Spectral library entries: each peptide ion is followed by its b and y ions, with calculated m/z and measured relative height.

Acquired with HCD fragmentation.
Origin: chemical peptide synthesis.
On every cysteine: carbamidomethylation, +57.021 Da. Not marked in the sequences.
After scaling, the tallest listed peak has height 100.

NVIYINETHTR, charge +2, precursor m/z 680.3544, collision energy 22
175.119,6 "y_1"
214.119,83 "b_2"
276.167,12 "y_2"
327.203,67 "b_3"
413.226,8 "y_3"
435.725,2 "y_7²⁺"
490.266,24 "b_4"
514.273,10 "y_4"
517.257,16 "y_8²⁺"
573.799,100 "y_9²⁺"
603.350,11 "b_5"
623.333,7 "y_10²⁺"
643.316,9 "y_5"
757.359,40 "y_6"
846.436,3 "b_7"
870.443,38 "y_7"
947.483,1 "b_8"
1033.506,81 "y_8"
1084.542,4 "b_9"
1146.590,41 "y_9"
1185.590,2 "b_10"

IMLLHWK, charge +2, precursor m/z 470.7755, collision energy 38
147.113,29 "y_1"
245.132,59 "b_2"
333.192,100 "y_2"
358.216,7 "b_3"
470.251,83 "y_3"
583.335,33 "y_4"
696.419,68 "y_5"
827.460,56 "y_6"

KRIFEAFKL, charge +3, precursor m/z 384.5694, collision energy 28
132.102,96 "y_1"
239.655,8 "y_4²⁺"
260.197,100 "y_2"
273.182,8 "b_4²⁺"
285.203,12 "b_2"
337.703,12 "b_5²⁺"
373.221,100 "b_6²⁺"
398.287,8 "b_3"
407.265,50 "y_3"
446.756,21 "b_7²⁺"
478.302,67 "y_4"
510.803,17 "b_8²⁺"
512.303,38 "y_8²⁺"
545.356,12 "b_4"
607.345,33 "y_5"
674.398,29 "b_5"
745.436,50 "b_6"
754.413,8 "y_6"
892.504,50 "b_7"

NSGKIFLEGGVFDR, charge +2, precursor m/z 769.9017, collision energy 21
175.119,23 "y_1"
202.082,4 "b_2"
290.146,4 "y_2"
387.199,34 "b_4"
437.214,9 "y_3"
500.283,74 "b_5"
593.304,6 "y_5"
647.351,21 "b_6"
650.326,51 "y_6"
669.364,40 "y_12²⁺"
712.880,17 "y_13²⁺"
760.435,45 "b_7"
779.368,55 "y_7"
889.478,28 "b_8"
892.452,43 "y_8"
1039.521,100 "y_9"
1152.605,83 "y_10"
1364.684,15 "b_13"

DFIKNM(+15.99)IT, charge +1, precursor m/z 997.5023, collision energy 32
263.103,100 "b_2"
376.187,41 "b_3"
494.228,11 "y_4"
618.325,70 "b_5"
622.323,52 "y_5"
735.407,25 "y_6"
765.360,50 "b_6"
878.444,31 "b_7"

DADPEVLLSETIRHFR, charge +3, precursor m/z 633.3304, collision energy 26
187.071,22 "b_2"
302.098,20 "b_3"
523.281,6 "y_8²⁺"
579.823,12 "y_9²⁺"
627.262,2 "b_6"
636.365,27 "y_10²⁺"
685.899,20 "y_11²⁺"
740.346,1 "b_7"
750.420,11 "y_12²⁺"
798.946,100 "y_13²⁺"
856.460,36 "y_14²⁺"

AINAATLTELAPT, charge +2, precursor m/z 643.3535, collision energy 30
120.066,3 "y_1"
185.128,4 "b_2"
217.118,100 "y_2"
288.155,5 "y_3"
299.171,5 "b_3"
370.208,4 "b_4"
441.246,4 "b_5"
542.293,4 "b_6"
655.377,2 "b_7"
885.468,4 "b_9"
998.552,1 "b_10"

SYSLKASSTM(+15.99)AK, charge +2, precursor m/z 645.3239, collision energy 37
147.113,27 "y_1"
218.150,30 "y_2"
251.103,100 "b_2"
338.135,90 "b_3"
365.185,12 "y_3"
420.218,20 "y_8²⁺"
451.219,5 "b_4"
466.233,9 "y_4"
476.760,2 "y_9²⁺"
520.276,11 "y_10²⁺"
553.265,12 "y_5"
579.314,2 "b_5"
601.808,3 "y_11²⁺"
640.297,36 "y_6"
650.351,14 "b_6"
711.334,74 "y_7"
737.383,5 "b_7"
824.415,2 "b_8"
839.429,38 "y_8"
925.463,3 "b_9"
952.513,9 "y_9"
1039.545,14 "y_10"

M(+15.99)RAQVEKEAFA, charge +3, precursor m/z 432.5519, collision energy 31
237.123,26 "y_2"
252.123,21 "b_4²⁺"
301.658,3 "b_5²⁺"
304.144,12 "b_2"
366.179,3 "b_6²⁺"
375.181,18 "b_3"
430.226,7 "b_7²⁺"
437.203,3 "y_4"
494.748,46 "b_8²⁺"
503.239,89 "b_4"
530.266,100 "b_9²⁺"
565.298,27 "y_5"
602.308,53 "b_5"
603.800,12 "b_10²⁺"
694.341,24 "y_6"
731.350,74 "b_6"
793.409,8 "y_7"
859.445,9 "b_7"
988.488,5 "b_8"

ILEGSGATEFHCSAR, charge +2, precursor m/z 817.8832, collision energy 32
175.119,23 "y_1"
227.175,46 "b_2"
333.188,16 "y_3"
493.219,43 "y_4"
568.251,14 "y_10²⁺"
611.767,25 "y_11²⁺"
630.278,49 "y_5"
640.278,60 "y_12²⁺"
704.799,78 "y_13²⁺"
761.341,22 "y_14²⁺"
777.346,58 "y_6"
906.389,45 "y_7"
1007.436,67 "y_8"
1078.474,27 "y_9"
1135.495,76 "y_10"
1142.548,14 "b_11"
1222.527,39 "y_11"
1279.548,84 "y_12"
1408.591,100 "y_13"

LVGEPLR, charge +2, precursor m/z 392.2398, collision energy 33
175.119,27 "y_1"
213.160,7 "b_2"
288.203,2 "y_2"
385.256,25 "y_3"
496.277,3 "b_5"
514.298,1 "y_4"
571.320,100 "y_5"
670.388,20 "y_6"